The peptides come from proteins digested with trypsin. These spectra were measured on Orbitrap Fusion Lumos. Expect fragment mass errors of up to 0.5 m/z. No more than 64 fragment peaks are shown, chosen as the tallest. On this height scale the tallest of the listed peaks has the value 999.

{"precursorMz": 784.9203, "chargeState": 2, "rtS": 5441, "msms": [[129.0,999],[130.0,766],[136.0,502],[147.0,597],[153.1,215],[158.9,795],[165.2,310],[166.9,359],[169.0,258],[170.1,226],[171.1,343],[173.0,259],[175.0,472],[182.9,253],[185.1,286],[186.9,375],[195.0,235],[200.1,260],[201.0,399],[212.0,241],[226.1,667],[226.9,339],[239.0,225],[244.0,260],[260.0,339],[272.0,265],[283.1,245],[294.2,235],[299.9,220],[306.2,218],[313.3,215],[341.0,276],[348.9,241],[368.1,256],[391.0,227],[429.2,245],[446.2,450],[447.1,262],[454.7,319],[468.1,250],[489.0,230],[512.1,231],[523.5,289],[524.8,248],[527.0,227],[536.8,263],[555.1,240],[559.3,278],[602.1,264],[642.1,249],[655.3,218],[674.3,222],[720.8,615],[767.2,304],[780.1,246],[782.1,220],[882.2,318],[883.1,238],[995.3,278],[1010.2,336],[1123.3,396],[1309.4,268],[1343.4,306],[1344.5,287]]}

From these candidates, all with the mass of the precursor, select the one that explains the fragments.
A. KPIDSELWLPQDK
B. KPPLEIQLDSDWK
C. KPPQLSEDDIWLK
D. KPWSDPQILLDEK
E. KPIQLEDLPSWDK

The answer is C. Matching b and y ions: 5 for A, 5 for B, 14 for C, 5 for D and 4 for E.

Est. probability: 0.99
Peak labels: [(129.0, "y(1)-H2O+"), (158.9, "imm(W)"), (226.1, "b(2)+"), (720.8, "y(12)++"), (147.0, "y(1)+"), (446.2, "y(3)+"), (1123.3, "b(10)+"), (260.0, "y(2)+"), (1010.2, "b(9)+"), (1343.4, "y(11)+"), (1344.5, "y(11)+ M+1"), (559.3, "y(4)+"), (1309.4, "b(11)+"), (780.1, "b(7)+"), (674.3, "y(5)+"), (306.2, "b(3)-NH3+"), (655.3, "b(11)++")]